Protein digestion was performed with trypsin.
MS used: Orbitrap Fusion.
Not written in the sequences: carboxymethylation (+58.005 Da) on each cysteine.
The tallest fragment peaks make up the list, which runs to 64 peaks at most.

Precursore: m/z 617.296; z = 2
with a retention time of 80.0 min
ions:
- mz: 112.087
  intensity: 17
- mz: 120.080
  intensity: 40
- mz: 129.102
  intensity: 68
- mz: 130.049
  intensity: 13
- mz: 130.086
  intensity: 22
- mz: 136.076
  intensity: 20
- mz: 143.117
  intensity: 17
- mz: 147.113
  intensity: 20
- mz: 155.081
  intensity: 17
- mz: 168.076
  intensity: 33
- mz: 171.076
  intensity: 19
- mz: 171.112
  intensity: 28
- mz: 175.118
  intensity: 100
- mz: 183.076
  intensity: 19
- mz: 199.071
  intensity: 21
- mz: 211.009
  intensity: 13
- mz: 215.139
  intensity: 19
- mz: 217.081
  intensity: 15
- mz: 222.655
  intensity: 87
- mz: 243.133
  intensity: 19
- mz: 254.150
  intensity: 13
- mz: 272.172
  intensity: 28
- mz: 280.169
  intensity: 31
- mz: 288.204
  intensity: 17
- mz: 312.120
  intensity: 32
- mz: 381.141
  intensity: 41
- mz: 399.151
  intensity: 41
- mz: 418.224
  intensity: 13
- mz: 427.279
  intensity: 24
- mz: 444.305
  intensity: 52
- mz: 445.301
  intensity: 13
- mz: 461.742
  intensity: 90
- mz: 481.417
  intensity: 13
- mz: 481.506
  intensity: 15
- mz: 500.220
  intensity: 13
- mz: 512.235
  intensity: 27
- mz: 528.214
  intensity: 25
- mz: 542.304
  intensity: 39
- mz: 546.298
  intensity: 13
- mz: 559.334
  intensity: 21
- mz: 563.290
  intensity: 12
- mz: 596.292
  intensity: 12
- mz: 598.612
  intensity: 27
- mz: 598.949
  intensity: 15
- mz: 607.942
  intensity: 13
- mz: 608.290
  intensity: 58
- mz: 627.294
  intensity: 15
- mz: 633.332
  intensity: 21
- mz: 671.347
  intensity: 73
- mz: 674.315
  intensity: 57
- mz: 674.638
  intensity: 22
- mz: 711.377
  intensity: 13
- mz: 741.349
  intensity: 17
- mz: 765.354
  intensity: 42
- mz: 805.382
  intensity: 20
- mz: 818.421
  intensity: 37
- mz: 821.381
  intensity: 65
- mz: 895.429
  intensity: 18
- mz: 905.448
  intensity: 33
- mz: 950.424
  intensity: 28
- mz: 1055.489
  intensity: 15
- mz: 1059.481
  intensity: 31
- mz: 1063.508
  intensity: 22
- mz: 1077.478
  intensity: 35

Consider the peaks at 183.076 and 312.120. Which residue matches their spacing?
The difference is 129.044, which corresponds to glutamate (E), residue mass 129.043.

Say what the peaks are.
175.118: y1+ +R; 444.305: y3+ +LR; 559.334: y4+ +D; 418.224: y6++ +FE; 461.742: y7++ +S; 183.076: b2+ +[-17.0265]-QA; 312.120: b3+ +E; 399.151: b4+ +S; 1059.481: b9+; 427.279: y3-NH3+; 542.304: y4-NH3+; 671.347: y5-NH3+; 818.421: y6-NH3+; 905.448: y7-NH3+; 381.141: b4-H2O+; 528.214: b5-H2O+; 155.081: a2+; 608.290: precursor-H2O++; 199.071: internal ES-H2O; 217.081: internal ES; 112.087: R-NH3 immonium; 120.080: F immonium

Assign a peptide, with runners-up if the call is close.
[-17.0265]-QAESFEDLRR
How sure: 98%
Other contenders: nothing close

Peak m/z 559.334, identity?
Ion y4+ is the peak at m/z 559.334: the last 4 residues (DLRR), charge 1+.

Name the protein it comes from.
THO complex subunit 2 (THOC2, Q8NI27), residues 420 to 429.